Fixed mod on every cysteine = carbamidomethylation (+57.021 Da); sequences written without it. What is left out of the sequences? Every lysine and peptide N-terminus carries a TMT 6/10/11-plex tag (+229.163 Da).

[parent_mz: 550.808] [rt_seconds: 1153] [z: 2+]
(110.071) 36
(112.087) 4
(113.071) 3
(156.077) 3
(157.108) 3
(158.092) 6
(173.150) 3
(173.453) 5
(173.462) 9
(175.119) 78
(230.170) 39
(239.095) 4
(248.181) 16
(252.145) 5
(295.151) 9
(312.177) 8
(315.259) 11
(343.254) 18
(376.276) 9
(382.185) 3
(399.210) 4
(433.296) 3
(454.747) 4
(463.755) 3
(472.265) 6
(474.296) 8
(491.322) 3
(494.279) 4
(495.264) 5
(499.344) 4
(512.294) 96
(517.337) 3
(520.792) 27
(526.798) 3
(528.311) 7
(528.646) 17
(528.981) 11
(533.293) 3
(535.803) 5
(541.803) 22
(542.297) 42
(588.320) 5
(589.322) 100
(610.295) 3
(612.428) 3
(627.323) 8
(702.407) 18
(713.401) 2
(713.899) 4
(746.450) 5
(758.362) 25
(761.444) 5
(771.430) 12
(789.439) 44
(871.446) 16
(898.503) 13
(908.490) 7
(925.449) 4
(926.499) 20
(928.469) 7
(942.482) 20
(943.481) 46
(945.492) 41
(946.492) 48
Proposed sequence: LMDLSHR, probability 0.99
Matched intensity: 65% | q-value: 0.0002 | Source protein: Nucleoporin p54 (NUP54, Q7Z3B4) | Organism: Homo sapiens
Assignments: b3 589.322; y4 512.294; y1 175.119; b5 789.439; precursor-NH3^2 542.297; cleaved tag 230.170; Imm-H 110.071; y6 758.362; precursor-H2O^2 541.803; b6 926.499; b1 343.254; b4 702.407; a6 898.503; b5-H2O 771.430; a1 315.259; y2-NH3 295.151; b2 474.296; y2 312.177; y5 627.323; b6-H2O 908.490; y1-NH3 158.092; a5 761.444; y4-NH3 495.264; b6-H2O^2 454.747; Imm-R-NH3 112.087; y4-H2O 494.279; y3 399.210; y5-NH3 610.295; b6^2 463.755; y1-H2O 157.108; y3-NH3 382.185

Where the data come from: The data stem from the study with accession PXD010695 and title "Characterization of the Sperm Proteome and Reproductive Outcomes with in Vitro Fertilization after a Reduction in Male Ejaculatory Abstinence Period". Species of origin: Homo sapiens. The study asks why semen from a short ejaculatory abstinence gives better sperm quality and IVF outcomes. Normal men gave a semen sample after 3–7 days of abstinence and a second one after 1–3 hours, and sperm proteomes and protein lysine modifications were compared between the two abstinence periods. Sample conditions: material: sperm from semen; clinical group: normal. Peptides were produced with trypsin as the protease. Instrument: Orbitrap Fusion, HCD.